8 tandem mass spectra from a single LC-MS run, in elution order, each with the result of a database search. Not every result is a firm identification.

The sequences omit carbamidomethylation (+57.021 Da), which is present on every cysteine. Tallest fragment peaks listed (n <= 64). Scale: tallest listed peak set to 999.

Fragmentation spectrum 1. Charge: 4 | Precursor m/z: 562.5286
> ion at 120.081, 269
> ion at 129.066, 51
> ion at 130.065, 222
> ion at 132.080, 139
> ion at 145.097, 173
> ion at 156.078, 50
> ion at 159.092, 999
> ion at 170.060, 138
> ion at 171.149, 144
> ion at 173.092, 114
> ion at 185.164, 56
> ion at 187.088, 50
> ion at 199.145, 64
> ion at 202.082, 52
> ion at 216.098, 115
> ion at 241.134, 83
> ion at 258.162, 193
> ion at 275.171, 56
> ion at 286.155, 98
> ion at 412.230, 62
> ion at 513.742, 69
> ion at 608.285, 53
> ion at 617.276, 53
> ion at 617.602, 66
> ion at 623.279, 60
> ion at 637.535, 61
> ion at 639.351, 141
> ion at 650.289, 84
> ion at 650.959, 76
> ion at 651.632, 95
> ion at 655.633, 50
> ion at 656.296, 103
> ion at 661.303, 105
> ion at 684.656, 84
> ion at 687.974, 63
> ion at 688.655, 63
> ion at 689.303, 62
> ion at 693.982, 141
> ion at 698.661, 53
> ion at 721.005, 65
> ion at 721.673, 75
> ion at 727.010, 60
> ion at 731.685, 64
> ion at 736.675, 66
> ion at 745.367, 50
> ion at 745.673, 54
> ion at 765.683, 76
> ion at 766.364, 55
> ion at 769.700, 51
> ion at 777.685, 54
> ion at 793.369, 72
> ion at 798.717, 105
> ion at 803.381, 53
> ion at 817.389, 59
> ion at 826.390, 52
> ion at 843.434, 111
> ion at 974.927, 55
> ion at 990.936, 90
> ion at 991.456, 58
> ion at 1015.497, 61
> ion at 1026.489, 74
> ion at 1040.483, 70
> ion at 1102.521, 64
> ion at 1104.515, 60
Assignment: TAQPGDHILVMSN(-nh3)GGFGGIHQK
Reliability: 35%
Competing matches: nothing close
Precursor neutral mass: 2246.085 Da
Peak annotations:
> ion at 120.081, 269 = imm(F)
> ion at 129.066, 51 = ?
> ion at 130.065, 222 = ?
> ion at 132.080, 139 = ?
> ion at 145.097, 173 = a2
> ion at 156.078, 50 = ?
> ion at 159.092, 999 = ?
> ion at 170.060, 138 = ?
> ion at 171.149, 144 = ?
> ion at 173.092, 114 = b2
> ion at 185.164, 56 = ?
> ion at 187.088, 50 = ?
> ion at 199.145, 64 = ?
> ion at 202.082, 52 = ?
> ion at 216.098, 115 = ?
> ion at 241.134, 83 = ?
> ion at 258.162, 193 = ?
> ion at 275.171, 56 = y2
> ion at 286.155, 98 = ?
> ion at 412.230, 62 = y3
> ion at 513.742, 69 = ?
> ion at 608.285, 53 = y12^2
> ion at 617.276, 53 = ?
> ion at 617.602, 66 = ?
> ion at 623.279, 60 = ?
> ion at 637.535, 61 = ?
> ion at 639.351, 141 = y6
> ion at 650.289, 84 = ?
> ion at 650.959, 76 = ?
> ion at 651.632, 95 = ?
> ion at 655.633, 50 = ?
> ion at 656.296, 103 = ?
> ion at 661.303, 105 = ?
> ion at 684.656, 84 = ?
> ion at 687.974, 63 = ?
> ion at 688.655, 63 = ?
> ion at 689.303, 62 = b7-H2O
> ion at 693.982, 141 = ?
> ion at 698.661, 53 = ?
> ion at 721.005, 65 = ?
> ion at 721.673, 75 = ?
> ion at 727.010, 60 = ?
> ion at 731.685, 64 = ?
> ion at 736.675, 66 = ?
> ion at 745.367, 50 = ?
> ion at 745.673, 54 = ?
> ion at 765.683, 76 = ?
> ion at 766.364, 55 = ?
> ion at 769.700, 51 = ?
> ion at 777.685, 54 = ?
> ion at 793.369, 72 = ?
> ion at 798.717, 105 = ?
> ion at 803.381, 53 = b8-NH3
> ion at 817.389, 59 = ?
> ion at 826.390, 52 = ?
> ion at 843.434, 111 = y8
> ion at 974.927, 55 = ?
> ion at 990.936, 90 = ?
> ion at 991.456, 58 = ?
> ion at 1015.497, 61 = ?
> ion at 1026.489, 74 = ?
> ion at 1040.483, 70 = ?
> ion at 1102.521, 64 = ?
> ion at 1104.515, 60 = ?

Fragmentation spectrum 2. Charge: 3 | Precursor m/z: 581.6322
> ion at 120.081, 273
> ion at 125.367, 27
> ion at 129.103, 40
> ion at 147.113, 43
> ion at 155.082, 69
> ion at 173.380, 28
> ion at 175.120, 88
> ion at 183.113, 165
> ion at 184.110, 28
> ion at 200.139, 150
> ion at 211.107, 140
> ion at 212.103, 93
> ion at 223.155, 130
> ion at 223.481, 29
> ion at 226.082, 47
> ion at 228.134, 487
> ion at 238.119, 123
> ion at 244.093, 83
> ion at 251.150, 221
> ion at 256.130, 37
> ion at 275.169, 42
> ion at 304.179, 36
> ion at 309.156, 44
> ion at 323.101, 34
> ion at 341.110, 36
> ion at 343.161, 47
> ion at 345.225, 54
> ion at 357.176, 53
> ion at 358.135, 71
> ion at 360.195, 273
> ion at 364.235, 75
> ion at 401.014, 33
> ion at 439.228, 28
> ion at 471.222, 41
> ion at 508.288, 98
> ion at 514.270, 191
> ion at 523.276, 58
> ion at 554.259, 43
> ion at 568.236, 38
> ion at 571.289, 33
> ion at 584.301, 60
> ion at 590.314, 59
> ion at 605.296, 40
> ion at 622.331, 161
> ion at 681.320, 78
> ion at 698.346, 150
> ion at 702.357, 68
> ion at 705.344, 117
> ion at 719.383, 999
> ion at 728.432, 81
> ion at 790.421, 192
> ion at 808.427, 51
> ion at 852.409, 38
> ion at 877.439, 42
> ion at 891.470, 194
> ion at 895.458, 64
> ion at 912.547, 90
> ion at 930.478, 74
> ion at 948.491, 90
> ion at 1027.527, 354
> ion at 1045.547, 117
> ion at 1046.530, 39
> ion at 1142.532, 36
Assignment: LNIDQNPGTAPNYGIR
Reliability: 75%
Competing matches: nothing close
Precursor neutral mass: 1741.875 Da
Peak annotations:
> ion at 120.081, 273 = ?
> ion at 125.367, 27 = ?
> ion at 129.103, 40 = ?
> ion at 147.113, 43 = ?
> ion at 155.082, 69 = internal PG
> ion at 173.380, 28 = ?
> ion at 175.120, 88 = y1
> ion at 183.113, 165 = ?
> ion at 184.110, 28 = ?
> ion at 200.139, 150 = a2
> ion at 211.107, 140 = b2-NH3
> ion at 212.103, 93 = internal NP
> ion at 223.155, 130 = ?
> ion at 223.481, 29 = ?
> ion at 226.082, 47 = ?
> ion at 228.134, 487 = b2
> ion at 238.119, 123 = internal PGT-H2O
> ion at 244.093, 83 = internal DQ
> ion at 251.150, 221 = ?
> ion at 256.130, 37 = internal PGT
> ion at 275.169, 42 = ?
> ion at 304.179, 36 = ?
> ion at 309.156, 44 = ?
> ion at 323.101, 34 = ?
> ion at 341.110, 36 = ?
> ion at 343.161, 47 = internal NID
> ion at 345.225, 54 = y3
> ion at 357.176, 53 = internal IDQ
> ion at 358.135, 71 = internal DQN
> ion at 360.195, 273 = y6^2
> ion at 364.235, 75 = ?
> ion at 401.014, 33 = ?
> ion at 439.228, 28 = ?
> ion at 471.222, 41 = internal NIDQ
> ion at 508.288, 98 = y4
> ion at 514.270, 191 = y10-H2O^2
> ion at 523.276, 58 = y10^2
> ion at 554.259, 43 = ?
> ion at 568.236, 38 = ?
> ion at 571.289, 33 = y11-H2O^2
> ion at 584.301, 60 = b5
> ion at 590.314, 59 = ?
> ion at 605.296, 40 = ?
> ion at 622.331, 161 = y5
> ion at 681.320, 78 = b6-NH3
> ion at 698.346, 150 = b6
> ion at 702.357, 68 = y6-NH3
> ion at 705.344, 117 = ?
> ion at 719.383, 999 = y6
> ion at 728.432, 81 = ?
> ion at 790.421, 192 = y7
> ion at 808.427, 51 = ?
> ion at 852.409, 38 = ?
> ion at 877.439, 42 = ?
> ion at 891.470, 194 = y8
> ion at 895.458, 64 = ?
> ion at 912.547, 90 = ?
> ion at 930.478, 74 = y9-H2O
> ion at 948.491, 90 = y9
> ion at 1027.527, 354 = y10-H2O
> ion at 1045.547, 117 = y10
> ion at 1046.530, 39 = ?
> ion at 1142.532, 36 = ?

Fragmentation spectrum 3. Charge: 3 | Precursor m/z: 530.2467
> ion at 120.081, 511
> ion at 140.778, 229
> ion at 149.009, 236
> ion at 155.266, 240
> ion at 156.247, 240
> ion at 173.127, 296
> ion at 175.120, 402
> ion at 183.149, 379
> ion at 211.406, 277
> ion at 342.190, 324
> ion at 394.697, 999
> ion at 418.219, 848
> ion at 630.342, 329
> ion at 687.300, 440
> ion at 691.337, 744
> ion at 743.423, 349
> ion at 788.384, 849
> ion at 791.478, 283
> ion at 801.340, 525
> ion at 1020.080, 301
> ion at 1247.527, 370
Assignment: MPISEENPCLGWR
Reliability: 98%
Competing matches: nothing close
Backbone bonds with an ion: 6 of 12 | Precursor neutral mass: 1587.718 Da | Order not shown by the fragments: M1-I3, S4-E6, C9-L10, G11-W12
Peak annotations:
> ion at 120.081, 511 = ?
> ion at 140.778, 229 = ?
> ion at 149.009, 236 = ?
> ion at 155.266, 240 = ?
> ion at 156.247, 240 = ?
> ion at 173.127, 296 = ?
> ion at 175.120, 402 = y1
> ion at 183.149, 379 = ?
> ion at 211.406, 277 = ?
> ion at 342.190, 324 = b3
> ion at 394.697, 999 = y6^2
> ion at 418.219, 848 = y3
> ion at 630.342, 329 = ?
> ion at 687.300, 440 = b6
> ion at 691.337, 744 = y5
> ion at 743.423, 349 = ?
> ion at 788.384, 849 = y6
> ion at 791.478, 283 = ?
> ion at 801.340, 525 = b7
> ion at 1020.080, 301 = ?
> ion at 1247.527, 370 = y10

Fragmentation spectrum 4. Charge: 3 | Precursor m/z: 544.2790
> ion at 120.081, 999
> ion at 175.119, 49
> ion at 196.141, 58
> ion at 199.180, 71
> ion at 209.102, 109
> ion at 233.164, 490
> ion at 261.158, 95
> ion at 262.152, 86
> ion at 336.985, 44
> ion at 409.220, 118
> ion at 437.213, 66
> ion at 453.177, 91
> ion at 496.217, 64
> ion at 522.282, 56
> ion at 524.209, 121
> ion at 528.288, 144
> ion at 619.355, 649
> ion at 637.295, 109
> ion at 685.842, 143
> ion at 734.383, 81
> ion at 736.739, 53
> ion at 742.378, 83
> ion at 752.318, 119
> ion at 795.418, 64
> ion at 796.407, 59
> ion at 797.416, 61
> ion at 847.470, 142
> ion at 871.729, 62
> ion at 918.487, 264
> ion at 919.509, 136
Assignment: FIDAEHALDPIYAR
Reliability: 99%
Competing matches: nothing close
Backbone bonds with an ion: 9 of 13 | Precursor neutral mass: 1629.815 Da | Order not shown by the fragments: D3-E5, P10-I11, Y12-A13
Peak annotations:
> ion at 120.081, 999 = imm(F)
> ion at 175.119, 49 = y1
> ion at 196.141, 58 = ?
> ion at 199.180, 71 = ?
> ion at 209.102, 109 = internal HA
> ion at 233.164, 490 = a2
> ion at 261.158, 95 = b2
> ion at 262.152, 86 = ?
> ion at 336.985, 44 = ?
> ion at 409.220, 118 = y3
> ion at 437.213, 66 = internal HALD
> ion at 453.177, 91 = ?
> ion at 496.217, 64 = ?
> ion at 522.282, 56 = ?
> ion at 524.209, 121 = ?
> ion at 528.288, 144 = y9^2
> ion at 619.355, 649 = y5
> ion at 637.295, 109 = ?
> ion at 685.842, 143 = y12^2
> ion at 734.383, 81 = y6
> ion at 736.739, 53 = ?
> ion at 742.378, 83 = y13^2
> ion at 752.318, 119 = ?
> ion at 795.418, 64 = ?
> ion at 796.407, 59 = ?
> ion at 797.416, 61 = ?
> ion at 847.470, 142 = y7
> ion at 871.729, 62 = ?
> ion at 918.487, 264 = y8
> ion at 919.509, 136 = ?

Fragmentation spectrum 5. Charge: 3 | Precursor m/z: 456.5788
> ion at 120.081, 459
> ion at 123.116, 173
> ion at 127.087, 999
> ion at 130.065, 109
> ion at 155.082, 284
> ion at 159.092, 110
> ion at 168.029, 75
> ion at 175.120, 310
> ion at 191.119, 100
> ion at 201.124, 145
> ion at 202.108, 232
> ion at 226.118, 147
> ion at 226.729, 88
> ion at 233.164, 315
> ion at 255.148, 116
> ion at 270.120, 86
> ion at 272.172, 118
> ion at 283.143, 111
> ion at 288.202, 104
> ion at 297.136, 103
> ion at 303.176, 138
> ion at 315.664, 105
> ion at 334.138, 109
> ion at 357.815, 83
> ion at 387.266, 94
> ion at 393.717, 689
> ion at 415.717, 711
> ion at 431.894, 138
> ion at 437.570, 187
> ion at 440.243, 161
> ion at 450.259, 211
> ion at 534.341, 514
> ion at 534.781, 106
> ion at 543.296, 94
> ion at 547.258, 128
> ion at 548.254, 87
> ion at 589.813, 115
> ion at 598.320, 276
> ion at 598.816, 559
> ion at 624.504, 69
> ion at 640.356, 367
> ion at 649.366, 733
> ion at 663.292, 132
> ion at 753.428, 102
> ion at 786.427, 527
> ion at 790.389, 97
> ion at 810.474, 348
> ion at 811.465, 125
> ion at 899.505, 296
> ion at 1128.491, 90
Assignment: GPQWLHDFVLR
Reliability: 99%
Competing matches: nothing close
Backbone bonds with an ion: 10 of 10 | Precursor neutral mass: 1366.715 Da | Order not shown by the fragments: none
Peak annotations:
> ion at 120.081, 459 = imm(F)
> ion at 123.116, 173 = ?
> ion at 127.087, 999 = a2
> ion at 130.065, 109 = ?
> ion at 155.082, 284 = b2
> ion at 159.092, 110 = imm(W)
> ion at 168.029, 75 = ?
> ion at 175.120, 310 = y1
> ion at 191.119, 100 = ?
> ion at 201.124, 145 = ?
> ion at 202.108, 232 = ?
> ion at 226.118, 147 = internal PQ
> ion at 226.729, 88 = ?
> ion at 233.164, 315 = ?
> ion at 255.148, 116 = a3
> ion at 270.120, 86 = ?
> ion at 272.172, 118 = ?
> ion at 283.143, 111 = b3
> ion at 288.202, 104 = y2
> ion at 297.136, 103 = ?
> ion at 303.176, 138 = ?
> ion at 315.664, 105 = ?
> ion at 334.138, 109 = ?
> ion at 357.815, 83 = ?
> ion at 387.266, 94 = y3
> ion at 393.717, 689 = y6^2
> ion at 415.717, 711 = ?
> ion at 431.894, 138 = ?
> ion at 437.570, 187 = y10^3
> ion at 440.243, 161 = ?
> ion at 450.259, 211 = y7^2
> ion at 534.341, 514 = y4
> ion at 534.781, 106 = y8-NH3^2
> ion at 543.296, 94 = y8^2
> ion at 547.258, 128 = ?
> ion at 548.254, 87 = ?
> ion at 589.813, 115 = ?
> ion at 598.320, 276 = y9-H2O^2
> ion at 598.816, 559 = y9-NH3^2
> ion at 624.504, 69 = ?
> ion at 640.356, 367 = ?
> ion at 649.366, 733 = y5
> ion at 663.292, 132 = ?
> ion at 753.428, 102 = ?
> ion at 786.427, 527 = y6
> ion at 790.389, 97 = ?
> ion at 810.474, 348 = ?
> ion at 811.465, 125 = ?
> ion at 899.505, 296 = y7
> ion at 1128.491, 90 = ?

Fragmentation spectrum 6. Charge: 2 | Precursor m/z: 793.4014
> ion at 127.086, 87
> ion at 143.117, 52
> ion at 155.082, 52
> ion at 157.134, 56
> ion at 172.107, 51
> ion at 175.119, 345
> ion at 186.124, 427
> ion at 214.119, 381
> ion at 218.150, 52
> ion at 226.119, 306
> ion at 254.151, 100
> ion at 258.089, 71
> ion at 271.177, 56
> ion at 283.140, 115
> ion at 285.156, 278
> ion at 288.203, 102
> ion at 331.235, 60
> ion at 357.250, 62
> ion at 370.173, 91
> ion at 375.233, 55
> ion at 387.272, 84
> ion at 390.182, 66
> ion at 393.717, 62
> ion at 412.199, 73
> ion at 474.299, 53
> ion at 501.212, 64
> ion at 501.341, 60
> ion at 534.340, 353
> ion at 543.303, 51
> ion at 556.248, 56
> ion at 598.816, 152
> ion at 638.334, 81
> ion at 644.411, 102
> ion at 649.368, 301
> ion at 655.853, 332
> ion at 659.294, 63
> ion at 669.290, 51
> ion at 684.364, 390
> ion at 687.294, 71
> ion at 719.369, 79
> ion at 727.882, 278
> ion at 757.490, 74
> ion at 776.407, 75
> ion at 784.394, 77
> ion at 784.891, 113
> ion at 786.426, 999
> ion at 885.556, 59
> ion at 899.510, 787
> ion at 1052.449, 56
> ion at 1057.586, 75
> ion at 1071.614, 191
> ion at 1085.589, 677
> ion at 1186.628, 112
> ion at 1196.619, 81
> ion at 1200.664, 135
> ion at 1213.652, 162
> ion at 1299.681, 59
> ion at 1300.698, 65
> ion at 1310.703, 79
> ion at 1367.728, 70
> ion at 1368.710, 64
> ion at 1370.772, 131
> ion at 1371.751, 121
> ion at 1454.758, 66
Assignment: MSGPQWLHDFVLR
Reliability: 99%
Competing matches: nothing close
Backbone bonds with an ion: 12 of 12 | Precursor neutral mass: 1584.788 Da | Order not shown by the fragments: none
Peak annotations:
> ion at 127.086, 87 = internal GP-CO
> ion at 143.117, 52 = ?
> ion at 155.082, 52 = internal GP
> ion at 157.134, 56 = ?
> ion at 172.107, 51 = ?
> ion at 175.119, 345 = y1
> ion at 186.124, 427 = ?
> ion at 214.119, 381 = ?
> ion at 218.150, 52 = ?
> ion at 226.119, 306 = internal PQ
> ion at 254.151, 100 = ?
> ion at 258.089, 71 = b3-H2O
> ion at 271.177, 56 = y2-NH3
> ion at 283.140, 115 = internal GPQ
> ion at 285.156, 278 = ?
> ion at 288.203, 102 = y2
> ion at 331.235, 60 = ?
> ion at 357.250, 62 = ?
> ion at 370.173, 91 = internal SGPQ
> ion at 375.233, 55 = ?
> ion at 387.272, 84 = y3
> ion at 390.182, 66 = ?
> ion at 393.717, 62 = y6^2
> ion at 412.199, 73 = internal PQW
> ion at 474.299, 53 = ?
> ion at 501.212, 64 = b5
> ion at 501.341, 60 = ?
> ion at 534.340, 353 = y4
> ion at 543.303, 51 = y8^2
> ion at 556.248, 56 = ?
> ion at 598.816, 152 = y9-NH3^2
> ion at 638.334, 81 = ?
> ion at 644.411, 102 = ?
> ion at 649.368, 301 = y5
> ion at 655.853, 332 = y10^2
> ion at 659.294, 63 = a6
> ion at 669.290, 51 = ?
> ion at 684.364, 390 = y11^2
> ion at 687.294, 71 = b6
> ion at 719.369, 79 = y12-NH3^2
> ion at 727.882, 278 = y12^2
> ion at 757.490, 74 = ?
> ion at 776.407, 75 = ?
> ion at 784.394, 77 = prec-H2O^2
> ion at 784.891, 113 = prec-NH3^2
> ion at 786.426, 999 = y6
> ion at 885.556, 59 = ?
> ion at 899.510, 787 = y7
> ion at 1052.449, 56 = ?
> ion at 1057.586, 75 = ?
> ion at 1071.614, 191 = ?
> ion at 1085.589, 677 = y8
> ion at 1186.628, 112 = ?
> ion at 1196.619, 81 = y9-NH3
> ion at 1200.664, 135 = ?
> ion at 1213.652, 162 = y9
> ion at 1299.681, 59 = ?
> ion at 1300.698, 65 = ?
> ion at 1310.703, 79 = y10
> ion at 1367.728, 70 = y11
> ion at 1368.710, 64 = ?
> ion at 1370.772, 131 = ?
> ion at 1371.751, 121 = ?
> ion at 1454.758, 66 = y12

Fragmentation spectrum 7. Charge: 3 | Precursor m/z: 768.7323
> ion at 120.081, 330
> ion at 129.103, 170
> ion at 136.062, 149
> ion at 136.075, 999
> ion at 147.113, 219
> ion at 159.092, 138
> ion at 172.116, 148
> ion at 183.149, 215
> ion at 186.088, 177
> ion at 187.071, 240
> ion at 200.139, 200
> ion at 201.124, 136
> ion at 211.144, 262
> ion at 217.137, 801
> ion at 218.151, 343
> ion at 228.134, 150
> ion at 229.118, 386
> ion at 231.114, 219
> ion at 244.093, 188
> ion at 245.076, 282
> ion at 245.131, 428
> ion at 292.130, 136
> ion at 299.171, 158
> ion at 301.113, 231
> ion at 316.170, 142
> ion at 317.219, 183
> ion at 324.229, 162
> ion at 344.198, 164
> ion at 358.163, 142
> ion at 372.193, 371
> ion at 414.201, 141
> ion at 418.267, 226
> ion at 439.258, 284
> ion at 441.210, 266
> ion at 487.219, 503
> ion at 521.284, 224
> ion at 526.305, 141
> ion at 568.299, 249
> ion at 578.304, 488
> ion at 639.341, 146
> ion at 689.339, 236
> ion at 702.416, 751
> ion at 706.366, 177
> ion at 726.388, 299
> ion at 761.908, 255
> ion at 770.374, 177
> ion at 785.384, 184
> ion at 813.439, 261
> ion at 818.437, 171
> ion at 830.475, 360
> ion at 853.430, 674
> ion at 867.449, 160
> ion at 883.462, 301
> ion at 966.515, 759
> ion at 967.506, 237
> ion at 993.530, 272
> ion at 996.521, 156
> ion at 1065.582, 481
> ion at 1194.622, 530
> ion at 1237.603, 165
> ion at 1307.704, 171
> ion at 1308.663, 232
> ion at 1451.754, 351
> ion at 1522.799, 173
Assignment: MIAPILDEIADEYQGNLTVAK
Reliability: 75%
Competing matches: nothing close
Precursor neutral mass: 2303.175 Da
Peak annotations:
> ion at 120.081, 330 = ?
> ion at 129.103, 170 = y1-H2O
> ion at 136.062, 149 = ?
> ion at 136.075, 999 = imm(Y)
> ion at 147.113, 219 = y1
> ion at 159.092, 138 = ?
> ion at 172.116, 148 = ?
> ion at 183.149, 215 = ?
> ion at 186.088, 177 = ?
> ion at 187.071, 240 = ?
> ion at 200.139, 200 = y2-H2O
> ion at 201.124, 136 = y2-NH3
> ion at 211.144, 262 = ?
> ion at 217.137, 801 = a2
> ion at 218.151, 343 = y2
> ion at 228.134, 150 = ?
> ion at 229.118, 386 = ?
> ion at 231.114, 219 = ?
> ion at 244.093, 188 = ?
> ion at 245.076, 282 = ?
> ion at 245.131, 428 = b2
> ion at 292.130, 136 = ?
> ion at 299.171, 158 = ?
> ion at 301.113, 231 = ?
> ion at 316.170, 142 = b3
> ion at 317.219, 183 = y3
> ion at 324.229, 162 = internal PIL
> ion at 344.198, 164 = ?
> ion at 358.163, 142 = internal LDE
> ion at 372.193, 371 = ?
> ion at 414.201, 141 = ?
> ion at 418.267, 226 = y4
> ion at 439.258, 284 = internal PILD
> ion at 441.210, 266 = ?
> ion at 487.219, 503 = ?
> ion at 521.284, 224 = ?
> ion at 526.305, 141 = b5
> ion at 568.299, 249 = internal PILDE
> ion at 578.304, 488 = ?
> ion at 639.341, 146 = ?
> ion at 689.339, 236 = ?
> ion at 702.416, 751 = y7
> ion at 706.366, 177 = ?
> ion at 726.388, 299 = ?
> ion at 761.908, 255 = ?
> ion at 770.374, 177 = ?
> ion at 785.384, 184 = ?
> ion at 813.439, 261 = y8-NH3
> ion at 818.437, 171 = ?
> ion at 830.475, 360 = y8
> ion at 853.430, 674 = ?
> ion at 867.449, 160 = ?
> ion at 883.462, 301 = b8
> ion at 966.515, 759 = ?
> ion at 967.506, 237 = ?
> ion at 993.530, 272 = y9
> ion at 996.521, 156 = ?
> ion at 1065.582, 481 = ?
> ion at 1194.622, 530 = ?
> ion at 1237.603, 165 = y11
> ion at 1307.704, 171 = ?
> ion at 1308.663, 232 = ?
> ion at 1451.754, 351 = ?
> ion at 1522.799, 173 = ?

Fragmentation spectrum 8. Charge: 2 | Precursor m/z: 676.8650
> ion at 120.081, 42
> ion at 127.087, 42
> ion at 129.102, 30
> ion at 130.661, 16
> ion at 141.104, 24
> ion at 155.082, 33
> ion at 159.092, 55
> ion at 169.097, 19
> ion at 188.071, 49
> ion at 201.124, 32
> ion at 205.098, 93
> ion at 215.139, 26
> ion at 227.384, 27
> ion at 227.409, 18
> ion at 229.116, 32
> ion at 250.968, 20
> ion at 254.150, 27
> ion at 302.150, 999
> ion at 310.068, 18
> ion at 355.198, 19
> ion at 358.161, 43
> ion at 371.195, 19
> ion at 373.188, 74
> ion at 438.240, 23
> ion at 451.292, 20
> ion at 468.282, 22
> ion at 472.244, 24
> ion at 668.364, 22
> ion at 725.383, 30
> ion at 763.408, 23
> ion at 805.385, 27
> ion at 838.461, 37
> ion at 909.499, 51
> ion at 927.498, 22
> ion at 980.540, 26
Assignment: GPVTLEQLAAAPW
Reliability: 99%
Competing matches: nothing close
Backbone bonds with an ion: 10 of 12 | Precursor neutral mass: 1351.715 Da | Order not shown by the fragments: G1-P2, E6-Q7
Peak annotations:
> ion at 120.081, 42 = ?
> ion at 127.087, 42 = a2
> ion at 129.102, 30 = ?
> ion at 130.661, 16 = ?
> ion at 141.104, 24 = internal AP-CO
> ion at 155.082, 33 = b2
> ion at 159.092, 55 = imm(W)
> ion at 169.097, 19 = internal AP
> ion at 188.071, 49 = ?
> ion at 201.124, 32 = internal VT
> ion at 205.098, 93 = y1
> ion at 215.139, 26 = internal TL
> ion at 227.384, 27 = ?
> ion at 227.409, 18 = ?
> ion at 229.116, 32 = ?
> ion at 250.968, 20 = ?
> ion at 254.150, 27 = b3
> ion at 302.150, 999 = y2
> ion at 310.068, 18 = ?
> ion at 355.198, 19 = b4
> ion at 358.161, 43 = ?
> ion at 371.195, 19 = internal LEQ
> ion at 373.188, 74 = y3
> ion at 438.240, 23 = ?
> ion at 451.292, 20 = ?
> ion at 468.282, 22 = b5
> ion at 472.244, 24 = internal TLEQ
> ion at 668.364, 22 = internal PVTLEQ
> ion at 725.383, 30 = b7
> ion at 763.408, 23 = ?
> ion at 805.385, 27 = ?
> ion at 838.461, 37 = b8
> ion at 909.499, 51 = b9
> ion at 927.498, 22 = ?
> ion at 980.540, 26 = b10

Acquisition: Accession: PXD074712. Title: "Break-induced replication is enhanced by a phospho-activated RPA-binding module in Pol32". The study's record names Escherichia coli and Saccharomyces cerevisiae. Experimental condition: material: recombinant Trx-Pol32 RBM (aa 248-264) fusion protein expressed in E. coli; treatment: in vitro kinase reaction with TAP-tagged Rim11. Peptides were produced with trypsin as the protease. Instrument: Orbitrap Exploris 480; fragmentation: HCD.